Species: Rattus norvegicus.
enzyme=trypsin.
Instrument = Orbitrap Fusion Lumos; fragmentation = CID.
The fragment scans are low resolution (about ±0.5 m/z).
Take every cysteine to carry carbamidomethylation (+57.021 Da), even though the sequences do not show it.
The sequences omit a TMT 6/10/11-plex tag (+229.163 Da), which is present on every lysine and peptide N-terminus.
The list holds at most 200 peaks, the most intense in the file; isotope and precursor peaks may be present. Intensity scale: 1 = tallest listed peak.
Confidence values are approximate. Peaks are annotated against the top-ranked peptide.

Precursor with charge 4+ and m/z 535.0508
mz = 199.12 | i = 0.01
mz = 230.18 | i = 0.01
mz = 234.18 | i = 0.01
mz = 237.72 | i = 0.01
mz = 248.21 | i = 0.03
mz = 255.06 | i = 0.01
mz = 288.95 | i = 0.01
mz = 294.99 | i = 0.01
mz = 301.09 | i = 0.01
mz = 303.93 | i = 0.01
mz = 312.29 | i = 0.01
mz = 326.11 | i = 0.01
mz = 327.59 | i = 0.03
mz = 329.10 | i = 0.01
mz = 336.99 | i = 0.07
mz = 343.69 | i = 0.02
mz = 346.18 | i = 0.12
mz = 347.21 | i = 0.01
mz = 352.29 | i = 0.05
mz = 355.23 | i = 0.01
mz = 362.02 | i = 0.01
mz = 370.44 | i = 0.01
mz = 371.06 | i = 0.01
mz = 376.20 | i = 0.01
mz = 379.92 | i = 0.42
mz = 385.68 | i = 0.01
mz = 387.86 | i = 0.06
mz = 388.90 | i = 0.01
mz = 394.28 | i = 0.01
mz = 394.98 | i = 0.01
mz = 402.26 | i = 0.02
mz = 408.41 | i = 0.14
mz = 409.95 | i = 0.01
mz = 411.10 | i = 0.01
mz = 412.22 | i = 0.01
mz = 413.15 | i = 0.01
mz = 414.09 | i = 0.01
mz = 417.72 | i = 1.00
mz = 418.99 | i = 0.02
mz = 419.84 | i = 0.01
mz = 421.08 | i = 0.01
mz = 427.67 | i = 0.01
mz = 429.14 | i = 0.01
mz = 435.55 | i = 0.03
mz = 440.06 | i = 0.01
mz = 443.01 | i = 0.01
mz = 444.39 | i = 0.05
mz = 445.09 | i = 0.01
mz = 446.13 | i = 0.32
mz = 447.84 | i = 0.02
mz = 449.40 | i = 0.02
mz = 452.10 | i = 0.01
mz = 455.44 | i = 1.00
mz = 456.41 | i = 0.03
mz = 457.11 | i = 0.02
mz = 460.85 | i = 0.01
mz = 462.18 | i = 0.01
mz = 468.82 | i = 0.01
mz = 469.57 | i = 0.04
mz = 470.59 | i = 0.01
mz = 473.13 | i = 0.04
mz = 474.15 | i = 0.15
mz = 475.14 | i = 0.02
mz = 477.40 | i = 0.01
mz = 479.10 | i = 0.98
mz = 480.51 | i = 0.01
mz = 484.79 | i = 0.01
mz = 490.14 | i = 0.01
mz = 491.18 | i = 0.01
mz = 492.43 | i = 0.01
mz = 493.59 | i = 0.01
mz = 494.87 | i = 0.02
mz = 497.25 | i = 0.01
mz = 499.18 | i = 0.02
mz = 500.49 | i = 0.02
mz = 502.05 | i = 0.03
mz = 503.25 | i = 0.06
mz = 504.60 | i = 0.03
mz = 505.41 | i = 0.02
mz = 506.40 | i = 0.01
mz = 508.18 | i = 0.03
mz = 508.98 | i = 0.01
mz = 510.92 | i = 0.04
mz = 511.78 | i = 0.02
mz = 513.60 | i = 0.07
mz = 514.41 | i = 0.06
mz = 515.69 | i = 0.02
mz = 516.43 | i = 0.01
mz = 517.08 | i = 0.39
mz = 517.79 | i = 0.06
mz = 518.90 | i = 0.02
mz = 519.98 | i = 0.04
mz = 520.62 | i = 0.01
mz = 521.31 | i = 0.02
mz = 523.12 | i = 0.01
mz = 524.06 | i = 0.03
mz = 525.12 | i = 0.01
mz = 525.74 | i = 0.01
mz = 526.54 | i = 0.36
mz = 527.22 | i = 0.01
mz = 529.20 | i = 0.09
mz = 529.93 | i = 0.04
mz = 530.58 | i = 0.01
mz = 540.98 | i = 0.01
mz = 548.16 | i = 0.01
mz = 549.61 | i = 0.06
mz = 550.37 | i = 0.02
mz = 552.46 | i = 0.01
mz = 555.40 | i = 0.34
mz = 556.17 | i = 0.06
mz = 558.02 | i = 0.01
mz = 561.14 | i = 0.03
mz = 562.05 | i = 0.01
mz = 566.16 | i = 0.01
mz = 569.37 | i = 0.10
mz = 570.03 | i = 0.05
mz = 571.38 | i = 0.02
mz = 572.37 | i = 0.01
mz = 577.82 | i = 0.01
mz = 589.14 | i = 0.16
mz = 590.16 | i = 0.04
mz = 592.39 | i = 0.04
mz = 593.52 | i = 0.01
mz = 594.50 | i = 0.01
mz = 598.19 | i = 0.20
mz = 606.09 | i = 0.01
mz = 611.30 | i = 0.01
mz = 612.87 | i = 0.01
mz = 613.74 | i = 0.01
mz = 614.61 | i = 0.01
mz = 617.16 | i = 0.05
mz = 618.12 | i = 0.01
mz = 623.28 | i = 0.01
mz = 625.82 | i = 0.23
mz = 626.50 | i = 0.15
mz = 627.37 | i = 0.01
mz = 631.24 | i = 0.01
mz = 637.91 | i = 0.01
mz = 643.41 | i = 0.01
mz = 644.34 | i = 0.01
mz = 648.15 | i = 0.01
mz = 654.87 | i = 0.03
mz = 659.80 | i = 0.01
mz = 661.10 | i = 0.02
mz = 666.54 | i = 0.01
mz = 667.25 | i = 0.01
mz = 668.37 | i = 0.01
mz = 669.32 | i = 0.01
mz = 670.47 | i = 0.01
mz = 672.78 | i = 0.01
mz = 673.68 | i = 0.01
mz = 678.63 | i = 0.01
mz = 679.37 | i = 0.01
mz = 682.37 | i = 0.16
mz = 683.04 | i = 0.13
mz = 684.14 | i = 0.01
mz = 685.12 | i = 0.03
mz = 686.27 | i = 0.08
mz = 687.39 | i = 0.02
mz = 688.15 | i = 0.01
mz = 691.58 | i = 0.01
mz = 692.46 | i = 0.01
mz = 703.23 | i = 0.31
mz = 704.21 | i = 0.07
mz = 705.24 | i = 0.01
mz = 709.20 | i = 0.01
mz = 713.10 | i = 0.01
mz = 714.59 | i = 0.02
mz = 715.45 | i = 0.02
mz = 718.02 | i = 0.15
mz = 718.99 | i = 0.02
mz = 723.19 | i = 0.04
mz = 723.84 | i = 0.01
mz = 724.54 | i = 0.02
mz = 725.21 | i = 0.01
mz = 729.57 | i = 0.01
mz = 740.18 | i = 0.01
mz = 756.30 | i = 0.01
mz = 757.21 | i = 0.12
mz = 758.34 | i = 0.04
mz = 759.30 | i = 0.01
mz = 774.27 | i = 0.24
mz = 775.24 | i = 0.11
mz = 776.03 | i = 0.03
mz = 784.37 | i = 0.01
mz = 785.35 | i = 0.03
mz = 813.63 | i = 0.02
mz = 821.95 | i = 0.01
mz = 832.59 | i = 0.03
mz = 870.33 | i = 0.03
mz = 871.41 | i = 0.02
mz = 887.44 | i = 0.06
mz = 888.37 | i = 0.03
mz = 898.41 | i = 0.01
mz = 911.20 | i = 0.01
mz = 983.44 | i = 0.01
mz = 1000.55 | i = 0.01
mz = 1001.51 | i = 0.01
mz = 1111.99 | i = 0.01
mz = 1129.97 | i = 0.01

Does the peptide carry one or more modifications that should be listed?
No modification to report.

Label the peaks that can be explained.
346.18 [y3]; 474.15 [y4]; 589.14 [y5]; 703.23 [y6]; 774.27 [y7]; 444.39 [y8²⁺]; 529.20 [y12³⁺]; 569.37 [b6²⁺]; 625.82 [b7²⁺]; 417.72 [b7³⁺]; 682.37 [b8²⁺]; 718.02 [b9²⁺]; 479.10 [b9³⁺]; 517.08 [b10³⁺]; 832.59 [b11²⁺]; 555.40 [b11³⁺]; 598.19 [b12³⁺]; 457.11 [y4-NH3]; 686.27 [y6-NH3]; 757.21 [y7-NH3]; 870.33 [y8-NH3]; 455.44 [b4²⁺ or b8³⁺]; 475.14 [y4 isotope]; 590.16 [y5 isotope]; 687.39 [y6-NH3 isotope]; 704.21 [y6 isotope]; 758.34 [y7-NH3 isotope]; 775.24 [y7 isotope]; 871.41 [y8-NH3 isotope]

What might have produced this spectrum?
1. QHGKVEIIANDQGNR, probability 0.99

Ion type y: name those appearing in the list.
y3, y4, y5, y6, y7, y8 and y12.

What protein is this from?
Heat shock 70 kDa protein 1B (Hspa1b, P0DMW1), residues 22 to 36 (shared; other genes: 6).

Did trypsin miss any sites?
1 in total, after K4.

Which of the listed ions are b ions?
b6, b7, b8, b9, b10, b11 and b12.